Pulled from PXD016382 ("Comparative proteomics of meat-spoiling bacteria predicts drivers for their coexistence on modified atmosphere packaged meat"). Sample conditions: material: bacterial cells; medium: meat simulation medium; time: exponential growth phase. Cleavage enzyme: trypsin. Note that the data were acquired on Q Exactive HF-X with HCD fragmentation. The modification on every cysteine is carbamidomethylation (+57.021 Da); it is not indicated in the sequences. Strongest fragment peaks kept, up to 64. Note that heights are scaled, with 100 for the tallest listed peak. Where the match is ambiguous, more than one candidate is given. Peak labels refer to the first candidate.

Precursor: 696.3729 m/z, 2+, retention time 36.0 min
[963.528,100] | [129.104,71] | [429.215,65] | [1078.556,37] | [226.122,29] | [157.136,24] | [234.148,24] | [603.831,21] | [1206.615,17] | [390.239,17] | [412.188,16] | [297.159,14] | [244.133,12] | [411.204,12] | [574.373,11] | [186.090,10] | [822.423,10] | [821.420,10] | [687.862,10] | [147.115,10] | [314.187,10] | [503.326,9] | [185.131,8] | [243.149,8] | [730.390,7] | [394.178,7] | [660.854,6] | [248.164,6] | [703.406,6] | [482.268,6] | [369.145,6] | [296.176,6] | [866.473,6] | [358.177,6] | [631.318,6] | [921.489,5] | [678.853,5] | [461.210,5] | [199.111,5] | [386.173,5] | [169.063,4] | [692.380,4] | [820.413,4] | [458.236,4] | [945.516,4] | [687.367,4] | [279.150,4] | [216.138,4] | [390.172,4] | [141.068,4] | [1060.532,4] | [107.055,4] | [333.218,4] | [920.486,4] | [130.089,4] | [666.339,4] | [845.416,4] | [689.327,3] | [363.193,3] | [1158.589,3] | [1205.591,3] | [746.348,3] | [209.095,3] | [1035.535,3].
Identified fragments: 147.115 y1 +K; 234.148 y2 +S; 333.218 y3 +V; 390.239 y4 +G; 503.326 y5 +L; 703.406 y7 +EA; 866.473 y8 +Y; 963.528 y9 +P; 482.268 y9++; 1078.556 y10 +D; 603.831 y11++ +K; 660.854 y12++ +N; 186.090 b2 +AN; 314.187 b3 +K; 429.215 b4 +D; 1158.589 b11; 129.104 y1-H2O; 130.089 y1-NH3; 216.138 y2-H2O; 945.516 y9-H2O; 169.063 b2-NH3; 296.176 b3-H2O; 297.159 b3-NH3; 411.204 b4-H2O; 412.188 b4-NH3; 687.367 precursor-H2O++; 687.862 precursor-NH3++; 157.136 internal AL-CO; 185.131 internal AL; 243.149 internal NK; 244.133 internal KD; 358.177 internal NKD; 390.172 internal PYE; 461.210 internal PYEA; 631.318 internal PYEALG
Proposed sequence: ANKDPYEALGVSK - 99%
Elemental formula: C61H98N16O21 | Calculated mass: 1390.7092 Da | Precursor mass error: +15.8 ppm | Cleavages seen: 11 of 12 | Protein match: Chaperone protein DnaJ (dnaJ, A0A1D2LEQ7) | Order taken from the database: E7-A8